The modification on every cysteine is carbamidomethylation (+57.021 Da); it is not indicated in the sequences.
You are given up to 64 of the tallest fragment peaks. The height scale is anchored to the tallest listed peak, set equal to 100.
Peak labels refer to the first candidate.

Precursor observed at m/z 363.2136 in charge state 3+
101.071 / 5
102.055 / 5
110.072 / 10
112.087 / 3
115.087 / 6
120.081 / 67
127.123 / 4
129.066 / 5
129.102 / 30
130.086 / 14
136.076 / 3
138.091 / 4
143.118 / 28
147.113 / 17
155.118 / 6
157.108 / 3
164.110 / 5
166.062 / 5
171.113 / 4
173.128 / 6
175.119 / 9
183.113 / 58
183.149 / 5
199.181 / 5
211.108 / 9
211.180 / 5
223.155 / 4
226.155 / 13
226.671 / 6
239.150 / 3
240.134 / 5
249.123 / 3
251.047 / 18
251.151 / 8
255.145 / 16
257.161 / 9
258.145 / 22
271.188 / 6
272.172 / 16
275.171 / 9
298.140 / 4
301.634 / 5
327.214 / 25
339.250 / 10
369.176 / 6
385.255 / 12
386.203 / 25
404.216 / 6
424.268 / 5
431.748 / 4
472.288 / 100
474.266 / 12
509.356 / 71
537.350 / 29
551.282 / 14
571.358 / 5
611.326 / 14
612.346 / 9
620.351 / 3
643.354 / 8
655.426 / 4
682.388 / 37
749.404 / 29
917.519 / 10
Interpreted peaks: 147.113 -> y(1) +K; 275.171 -> y(2) +Q; 138.091 -> y(2)^2; 404.216 -> y(3) +E; 551.282 -> y(4) +F; 917.519 -> y(7) +RPL; 171.113 -> b(2) +GL; 327.214 -> b(3) +R; 164.110 -> b(3)^2; 424.268 -> b(4) +P; 537.350 -> b(5) +L; 129.102 -> y(1)-H2O; 130.086 -> y(1)-NH3; 257.161 -> y(2)-H2O; 258.145 -> y(2)-NH3; 386.203 -> y(3)-H2O; 143.118 -> a(2); 509.356 -> a(5); 101.071 -> Q immonium; 102.055 -> E immonium; 112.087 -> R-NH3 immonium; 120.081 -> F immonium
Shortlist:
#1 GLRPLFEQK [0.99]
Mods: none
Calculated monoisotopic mass: 1086.6186 Da
Intensity explained: 45%
Bonds covered: 7 of 8
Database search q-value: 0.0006
Neutral mass: 1086.619 Da
Cleavage: one end was not made by the enzyme

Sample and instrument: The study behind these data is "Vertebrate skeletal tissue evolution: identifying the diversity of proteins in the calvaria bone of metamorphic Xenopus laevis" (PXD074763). Sample organism: Xenopus laevis. The sample: material: calvaria bone (frontoparietal); time: stage NF60 (metamorphic tadpole). For digestion, trypsin was used. Measured on Q Exactive HF-X. The software merged each recognised isotope cluster into one peak at charge 1.